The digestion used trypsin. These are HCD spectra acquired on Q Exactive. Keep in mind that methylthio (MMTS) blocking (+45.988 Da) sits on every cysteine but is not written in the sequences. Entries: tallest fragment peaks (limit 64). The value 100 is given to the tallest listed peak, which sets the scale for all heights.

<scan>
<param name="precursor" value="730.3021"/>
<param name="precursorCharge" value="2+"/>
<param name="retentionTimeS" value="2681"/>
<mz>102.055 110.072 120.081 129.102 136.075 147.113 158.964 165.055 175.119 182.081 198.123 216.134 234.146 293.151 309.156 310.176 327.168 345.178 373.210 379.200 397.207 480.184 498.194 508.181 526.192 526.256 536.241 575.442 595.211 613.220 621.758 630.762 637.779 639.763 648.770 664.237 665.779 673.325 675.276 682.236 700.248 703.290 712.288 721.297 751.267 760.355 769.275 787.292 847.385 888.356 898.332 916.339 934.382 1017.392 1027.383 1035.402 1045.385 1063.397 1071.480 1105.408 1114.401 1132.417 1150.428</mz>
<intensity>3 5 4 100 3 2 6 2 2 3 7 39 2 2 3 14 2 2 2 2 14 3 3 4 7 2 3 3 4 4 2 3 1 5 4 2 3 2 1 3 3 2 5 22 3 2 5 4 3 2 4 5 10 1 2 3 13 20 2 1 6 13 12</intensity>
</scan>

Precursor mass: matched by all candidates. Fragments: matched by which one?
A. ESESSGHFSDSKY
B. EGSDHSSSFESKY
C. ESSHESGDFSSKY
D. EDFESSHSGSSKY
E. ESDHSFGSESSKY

B (EGSDHSSSFESKY). Match counts for b and y ions: 7 for A, 17 for B, 7 for C, 7 for D and 7 for E.

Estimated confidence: 99%
Fragment assignments: y1+ 182.081, y2+ 310.176, y3+ 397.207, y4+ 526.256, y5+ 673.325, y6+ 760.355, y7+ 847.385, y9+ 1071.480, y9++ 536.241, y12++ 665.779, b5+ 526.192, b6+ 613.220, b7+ 700.248, b8+ 787.292, b10+ 1063.397, b11+ 1150.428, b12++ 639.763, y2-NH3+ 293.151, y3-H2O+ 379.200, b5-H2O+ 508.181, b6-H2O+ 595.211, b7-H2O+ 682.236, b8-H2O+ 769.275, b9-H2O+ 916.339, b10-H2O+ 1045.385, b11-H2O+ 1132.417, b12-H2O++ 630.762, a1+ 102.055, a5+ 498.194, a10+ 1035.402, precursor-H2O++ 721.297, int. SK-H2O 198.123, int. SK 216.134, int. ESK-H2O 327.168, int. ESK 345.178, imm. H 110.072, imm. F 120.081, imm. Y 136.075